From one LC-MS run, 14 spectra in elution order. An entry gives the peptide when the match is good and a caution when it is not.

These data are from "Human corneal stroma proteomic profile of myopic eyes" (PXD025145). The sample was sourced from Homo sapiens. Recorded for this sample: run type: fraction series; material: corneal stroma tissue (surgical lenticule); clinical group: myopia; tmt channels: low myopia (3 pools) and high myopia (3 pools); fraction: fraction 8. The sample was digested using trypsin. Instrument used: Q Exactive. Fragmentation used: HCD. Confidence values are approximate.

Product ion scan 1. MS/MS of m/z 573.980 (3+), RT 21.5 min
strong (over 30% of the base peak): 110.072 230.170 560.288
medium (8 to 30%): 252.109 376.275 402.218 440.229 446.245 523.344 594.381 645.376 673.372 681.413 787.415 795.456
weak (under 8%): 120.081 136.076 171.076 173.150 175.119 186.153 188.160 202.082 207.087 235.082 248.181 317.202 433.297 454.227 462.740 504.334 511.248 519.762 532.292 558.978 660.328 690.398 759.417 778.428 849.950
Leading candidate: [+229.1629]-SENINHNSAFK[+229.1629] selected as M+1, probability 99%
Calculated monoisotopic mass: 1717.9153 Da | Bonds covered: 10 of 10 | Residues the ladder does not order: none
Fragment matches: 376.28: y1, 523.34: y2, 594.38: y3, 681.41: y4, 795.46: y5, 317.20: b1, 446.25: b2, 560.29: b3, 673.37: b4, 787.42: b5, 462.74: b6++, 519.76: b7++, 778.43: y5-NH3, 454.23: b6-NH3++, 511.25: b7-NH3++, 532.29: a3, 645.38: a4, 759.42: a5, 202.08: int(NS), 252.11: int(NH), 110.07: immonium H, 120.08: immonium F, 230.17: cleaved tag

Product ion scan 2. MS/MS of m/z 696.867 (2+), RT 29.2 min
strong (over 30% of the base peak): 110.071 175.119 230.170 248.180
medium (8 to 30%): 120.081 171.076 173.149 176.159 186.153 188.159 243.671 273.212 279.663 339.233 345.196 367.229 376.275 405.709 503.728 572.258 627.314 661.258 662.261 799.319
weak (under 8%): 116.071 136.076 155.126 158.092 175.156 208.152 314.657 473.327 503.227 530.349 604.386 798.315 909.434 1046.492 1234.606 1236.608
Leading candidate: [+229.1629]-HTC[+57.0215]VTFLER selected as M+1, probability 35%
Fragment matches: 175.12: y1, 367.23: b1, 158.09: y1-NH3, 405.71: b5-H2O++, 339.23: a1, 110.07: immonium H, 120.08: immonium F, 230.17: cleaved tag

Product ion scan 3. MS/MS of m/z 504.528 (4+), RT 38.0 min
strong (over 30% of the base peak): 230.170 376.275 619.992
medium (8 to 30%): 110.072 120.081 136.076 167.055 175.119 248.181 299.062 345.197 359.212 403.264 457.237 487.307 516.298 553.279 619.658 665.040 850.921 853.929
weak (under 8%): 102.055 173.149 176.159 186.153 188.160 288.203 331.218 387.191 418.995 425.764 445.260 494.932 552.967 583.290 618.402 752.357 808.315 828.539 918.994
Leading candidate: [+229.1629]-EC[+57.0215]C[+57.0215]EK[+229.1629]PLLEK[+229.1629] and a sodium ion in place of a proton (+21.982 Da), position not fixed by the fragments, probability 40%
Fragment matches: 376.28: y1, 425.76: y5++, 403.26: y6+++, 552.97: y9+++, 359.21: b1, 808.32: b4, 583.29: b5++, 331.22: a1, 102.06: immonium E, 230.17: cleaved tag

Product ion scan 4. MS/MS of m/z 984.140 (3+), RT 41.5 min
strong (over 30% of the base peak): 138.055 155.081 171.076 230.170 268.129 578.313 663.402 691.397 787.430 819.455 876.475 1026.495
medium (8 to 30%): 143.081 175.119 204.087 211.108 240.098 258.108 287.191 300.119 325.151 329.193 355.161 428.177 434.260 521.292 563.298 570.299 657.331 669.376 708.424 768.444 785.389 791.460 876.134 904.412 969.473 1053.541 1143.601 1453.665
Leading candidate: [+229.1629]-GFSGLQGPP[+15.9949]GPP[+15.9949]GSP[+15.9949]GEQGPSGASGP[+15.9949]AGPR, probability 60%
Fragment matches: 175.12: y1, 329.19: y3, 570.30: y6, 657.33: y7, 785.39: y9, 969.47: y11, 1026.50: y12, 1453.67: y16, 904.41: y20++, 287.19: b1, 434.26: b2, 521.29: b3, 578.31: b4, 691.40: b5, 819.46: b6, 876.48: b7, 1143.60: b10, 663.40: a5, 791.46: a6, 143.08: int(P[+15.9949]G-CO), 155.08: int(GP), 171.08: int(P[+15.9949]G), 211.11: int(PP[+15.9949]), 240.10: int(EQ-H2O), 258.11: int(EQ), 268.13: int(GPP[+15.9949]), 300.12: int(P[+15.9949]GE), 325.15: int(GPP[+15.9949]G), 355.16: int(PP[+15.9949]GS), 428.18: int(P[+15.9949]GEQ), 230.17: cleaved tag

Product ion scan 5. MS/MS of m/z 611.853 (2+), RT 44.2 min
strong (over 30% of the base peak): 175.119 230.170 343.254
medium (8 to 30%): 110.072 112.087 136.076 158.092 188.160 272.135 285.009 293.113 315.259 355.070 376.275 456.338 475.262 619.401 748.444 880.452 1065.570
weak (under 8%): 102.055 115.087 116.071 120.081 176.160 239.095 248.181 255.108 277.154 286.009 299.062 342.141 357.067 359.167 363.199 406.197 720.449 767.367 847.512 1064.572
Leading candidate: [+229.1629]-LIYEVSNR, probability 99%
Calculated monoisotopic mass: 1221.6920 Da | Bonds covered: 6 of 7 | Residues the ladder does not order: S6-N7
Fragment matches: 175.12: y1, 475.26: y4, 767.37: y6, 880.45: y7, 343.25: b1, 456.34: b2, 619.40: b3, 748.44: b4, 847.51: b5, 158.09: y1-NH3, 272.14: y2-NH3, 359.17: y3-NH3, 315.26: a1, 720.45: a4, 277.15: int(IY), 293.11: int(YE), 406.20: int(IYE), 102.06: immonium E, 112.09: immonium R-NH3, 136.08: immonium Y, 230.17: cleaved tag

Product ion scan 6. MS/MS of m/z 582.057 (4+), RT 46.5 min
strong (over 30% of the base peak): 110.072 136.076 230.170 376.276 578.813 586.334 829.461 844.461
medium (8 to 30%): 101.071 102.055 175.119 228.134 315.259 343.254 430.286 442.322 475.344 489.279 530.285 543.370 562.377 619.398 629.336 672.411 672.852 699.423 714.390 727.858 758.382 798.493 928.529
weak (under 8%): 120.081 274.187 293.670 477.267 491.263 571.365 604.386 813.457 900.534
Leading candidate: none found

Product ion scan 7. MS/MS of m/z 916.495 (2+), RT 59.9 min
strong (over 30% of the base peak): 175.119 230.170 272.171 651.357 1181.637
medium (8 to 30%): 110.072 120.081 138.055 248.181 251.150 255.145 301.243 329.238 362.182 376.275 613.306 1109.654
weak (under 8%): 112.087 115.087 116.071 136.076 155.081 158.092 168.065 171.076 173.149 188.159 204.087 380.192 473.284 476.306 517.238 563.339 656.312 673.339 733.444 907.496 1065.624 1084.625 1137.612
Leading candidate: [+229.1629]-VFSVAITPDHLEPR + a sodium ion in place of a proton (+21.982 Da) (site open), probability 90%
Fragment matches: 175.12: y1, 272.17: y2, 651.36: y5, 329.24: b1, 476.31: b2, 563.34: b3, 733.44: b5, 1181.64: b9, 158.09: y1-NH3, 255.15: y2-NH3, 301.24: a1, 907.50: parent-H2O++, 251.15: int(HL), 362.18: int(HLE-H2O), 380.19: int(HLE), 110.07: immonium H, 112.09: immonium R-NH3, 120.08: immonium F, 230.17: cleaved tag

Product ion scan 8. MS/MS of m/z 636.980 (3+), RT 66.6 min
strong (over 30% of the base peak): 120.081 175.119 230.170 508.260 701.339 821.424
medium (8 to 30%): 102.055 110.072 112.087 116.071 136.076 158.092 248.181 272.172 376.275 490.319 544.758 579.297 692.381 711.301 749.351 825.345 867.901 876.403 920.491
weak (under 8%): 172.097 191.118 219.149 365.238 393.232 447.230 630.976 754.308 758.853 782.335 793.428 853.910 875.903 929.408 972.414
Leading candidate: unidentified

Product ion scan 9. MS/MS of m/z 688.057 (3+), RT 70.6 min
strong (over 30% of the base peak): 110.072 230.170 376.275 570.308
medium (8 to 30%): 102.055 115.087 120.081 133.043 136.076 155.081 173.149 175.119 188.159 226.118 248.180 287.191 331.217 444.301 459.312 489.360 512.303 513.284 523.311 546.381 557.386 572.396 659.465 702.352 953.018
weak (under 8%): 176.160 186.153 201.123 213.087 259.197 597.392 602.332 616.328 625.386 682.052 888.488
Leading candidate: [+229.1629]-GPQITGPSLEGDLGLK[+229.1629] plus a sodium ion in place of a proton (+21.982 Da), site not determined, probability 40%
Fragment matches: 376.28: y1, 489.36: y2, 546.38: y3, 659.47: y4, 888.49: y15++, 287.19: b1, 512.30: b3, 625.39: b4, 259.20: a1, 597.39: a4, 682.05: parent-H2O+++, 230.17: cleaved tag

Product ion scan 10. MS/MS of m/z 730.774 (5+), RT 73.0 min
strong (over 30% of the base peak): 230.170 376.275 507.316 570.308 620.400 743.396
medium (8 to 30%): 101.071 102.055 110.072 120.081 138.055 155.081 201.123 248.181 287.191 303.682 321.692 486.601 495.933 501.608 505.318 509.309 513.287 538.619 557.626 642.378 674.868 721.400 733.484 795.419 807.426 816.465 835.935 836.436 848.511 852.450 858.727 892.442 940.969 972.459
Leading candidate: [+229.1629]-DDDLN[+0.9840]LRALC[+57.0215]DRDVTVTAIGIGDMFHEK[+229.1629] selected as M+1, probability 45%
Fragment matches: 376.28: y1, 505.32: y2, 642.38: y3, 321.69: y3++, 102.06: immonium E, 110.07: immonium H, 120.08: immonium F, 230.17: cleaved tag

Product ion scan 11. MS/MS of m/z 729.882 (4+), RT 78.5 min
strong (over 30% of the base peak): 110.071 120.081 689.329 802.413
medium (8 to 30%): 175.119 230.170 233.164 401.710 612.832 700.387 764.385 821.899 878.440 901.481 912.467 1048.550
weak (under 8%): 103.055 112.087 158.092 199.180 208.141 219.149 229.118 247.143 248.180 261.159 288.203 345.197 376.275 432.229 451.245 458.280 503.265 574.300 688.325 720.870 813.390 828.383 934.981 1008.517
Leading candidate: [+229.1629]-SDAADIVFLIDSSEGVRPDGFAHIR, probability 98%
Calculated monoisotopic mass: 2915.4980 Da | Bonds covered: 16 of 24 | Residues the ladder does not order: S1-D2, S13-E14, G15-R17, P18-D19, G20-H23
Fragment matches: 175.12: y1, 288.20: y2, 700.39: y6, 912.47: y8, 612.83: y11++, 720.87: y13++, 764.39: y14++, 821.90: y15++, 878.44: y16++, 934.98: y17++, 1008.52: y18++, 432.23: b2, 503.27: b3, 574.30: b4, 689.33: b5, 802.41: b6, 901.48: b7, 1048.55: b8, 158.09: y1-NH3, 813.39: y15-NH3++, 219.15: int(VF-CO), 229.12: int(DI), 233.16: int(FL-CO), 247.14: int(VF), 261.16: int(FL), 110.07: immonium H, 112.09: immonium R-NH3, 120.08: immonium F, 230.17: cleaved tag

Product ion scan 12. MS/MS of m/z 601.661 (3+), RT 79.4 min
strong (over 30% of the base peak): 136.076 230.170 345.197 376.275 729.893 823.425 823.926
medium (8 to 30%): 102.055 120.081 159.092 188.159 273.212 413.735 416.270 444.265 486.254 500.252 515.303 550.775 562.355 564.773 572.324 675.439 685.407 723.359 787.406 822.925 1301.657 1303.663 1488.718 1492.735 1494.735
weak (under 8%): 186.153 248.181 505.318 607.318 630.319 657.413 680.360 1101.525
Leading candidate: [+229.1629]-DVAGLYEEIWK[+229.1629] with a sodium ion in place of a proton (+21.982 Da) (unlocalised), probability 90%
Fragment matches: 376.28: y1, 562.36: y2, 675.44: y3, 680.36: y9++, 729.89: y10++, 345.20: b1, 444.27: b2, 515.30: b3, 572.32: b4, 685.41: b5, 416.27: a2, 657.41: a5, 102.06: immonium E, 136.08: immonium Y, 159.09: immonium W, 230.17: cleaved tag

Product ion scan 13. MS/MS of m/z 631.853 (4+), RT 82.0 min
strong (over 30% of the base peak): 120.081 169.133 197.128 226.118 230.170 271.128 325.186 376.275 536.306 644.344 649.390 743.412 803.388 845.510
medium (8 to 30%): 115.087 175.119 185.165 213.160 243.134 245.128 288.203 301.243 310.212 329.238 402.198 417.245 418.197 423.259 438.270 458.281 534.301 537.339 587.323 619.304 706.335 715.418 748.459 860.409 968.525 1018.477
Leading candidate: [+229.1629]-VEEGVPQVLVLISAGPSSDEIR selected as M+1, probability 99%
Calculated monoisotopic mass: 2522.3795 Da | Bonds covered: 14 of 21 | Residues the ladder does not order: P6-Q7, V8-I12, S13-A14, S18-D19
Fragment matches: 175.12: y1, 288.20: y2, 417.25: y3, 619.30: y5, 706.34: y6, 803.39: y7, 402.20: y7++, 860.41: y8, 1018.48: y10, 329.24: b1, 458.28: b2, 587.32: b3, 644.34: b4, 743.41: b5, 968.53: b7, 301.24: a1, 715.42: a5, 226.12: int(AGP), 325.19: int(VPQ), 438.27: int(PQVL), 537.34: int(PQVLV), 230.17: cleaved tag

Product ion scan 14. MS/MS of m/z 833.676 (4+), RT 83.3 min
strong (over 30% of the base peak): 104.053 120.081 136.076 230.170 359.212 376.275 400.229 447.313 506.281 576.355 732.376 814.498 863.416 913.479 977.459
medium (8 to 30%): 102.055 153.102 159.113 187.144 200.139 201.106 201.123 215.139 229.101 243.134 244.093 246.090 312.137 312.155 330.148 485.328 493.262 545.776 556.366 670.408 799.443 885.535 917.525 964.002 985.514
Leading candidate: [+229.1629]-EFPEMNLESVTPMTLTTLEGGNLEAK[+229.1629] and a sodium ion in place of a proton (+21.982 Da), position not fixed by the fragments, probability 40%
Fragment matches: 376.28: y1, 447.31: y2, 576.36: y3, 917.53: y7, 913.48: y15++, 964.00: y16++, 359.21: b1, 506.28: b2, 732.38: b4, 863.42: b5, 977.46: b6, 187.14: int(TL-CO), 201.11: int(PM-CO), 201.12: int(VT), 215.14: int(TL), 229.10: int(PM), 243.13: int(LE), 246.09: int(MN), 312.14: int(TPM-H2O), 330.15: int(TPM), 102.06: immonium E, 104.05: immonium M, 120.08: immonium F, 230.17: cleaved tag